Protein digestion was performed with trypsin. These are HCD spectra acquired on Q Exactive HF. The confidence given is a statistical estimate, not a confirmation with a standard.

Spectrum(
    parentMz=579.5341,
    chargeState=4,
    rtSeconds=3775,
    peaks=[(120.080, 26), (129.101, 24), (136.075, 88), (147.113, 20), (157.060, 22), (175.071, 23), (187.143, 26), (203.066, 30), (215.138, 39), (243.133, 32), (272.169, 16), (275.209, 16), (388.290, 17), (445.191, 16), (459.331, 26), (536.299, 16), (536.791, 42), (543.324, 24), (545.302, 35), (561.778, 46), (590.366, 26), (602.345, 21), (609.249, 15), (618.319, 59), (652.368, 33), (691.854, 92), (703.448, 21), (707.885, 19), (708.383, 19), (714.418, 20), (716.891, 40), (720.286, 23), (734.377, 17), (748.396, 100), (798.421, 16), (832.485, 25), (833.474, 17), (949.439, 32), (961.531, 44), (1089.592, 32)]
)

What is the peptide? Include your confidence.
1. SDLEM(ox)QYETLQEELMALKK: 0.99

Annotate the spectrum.
129.101 is y1-H2O | 136.075 is Imm-Y | 147.113 is y1 | 175.071 is a2 | 187.143 is internal TL-CO | 203.066 is b2 | 215.138 is internal TL | 243.133 is internal LE | 275.209 is y2 | 388.290 is y3 | 445.191 is b4 | 459.331 is y4 | 536.299 is y9-H2O++ | 536.791 is y9-NH3++ | 545.302 is y9++ | 590.366 is y5 | 652.368 is y11++ | 703.448 is y6 | 707.885 is y12-H2O++ | 708.383 is y12-NH3++ | 716.891 is y12++ | 720.286 is b6 | 798.421 is y13++ | 832.485 is y7 | 961.531 is y8 | 1089.592 is y9

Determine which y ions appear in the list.
y1, y2, y3, y4, y5, y6, y7, y8, y9, y11, y12 and y13.

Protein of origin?
Keratin, type I cytoskeletal 9 (KRT9, P35527), residues 272 to 290.